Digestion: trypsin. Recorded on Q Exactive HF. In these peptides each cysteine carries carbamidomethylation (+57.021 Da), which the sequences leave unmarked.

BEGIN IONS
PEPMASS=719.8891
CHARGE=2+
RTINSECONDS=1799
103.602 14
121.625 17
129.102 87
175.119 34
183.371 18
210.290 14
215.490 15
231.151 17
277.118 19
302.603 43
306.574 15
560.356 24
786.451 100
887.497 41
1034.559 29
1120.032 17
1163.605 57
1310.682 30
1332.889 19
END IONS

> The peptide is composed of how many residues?
Its length is 12 residues.

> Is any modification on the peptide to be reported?
None.

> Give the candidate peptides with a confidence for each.
KFEFTPEGISKR
Reliability: confident, 99%

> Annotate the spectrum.
175.119 = y1, 277.118 = int FE, 560.356 = y5, 786.451 = y7, 887.497 = y8, 1034.559 = y9, 1163.605 = y10, 1310.682 = y11

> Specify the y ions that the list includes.
y1, y5, y7, y8, y9, y10 and y11.

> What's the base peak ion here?
The m/z 786.451 peak is y7, meaning the last 7 residues (PEGISKR), charge 1+.

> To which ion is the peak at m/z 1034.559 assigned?
m/z 1034.559 is y9: the last 9 residues (FTPEGISKR), charge 1+.

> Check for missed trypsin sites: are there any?
2; cleavage was missed after K1 and K11.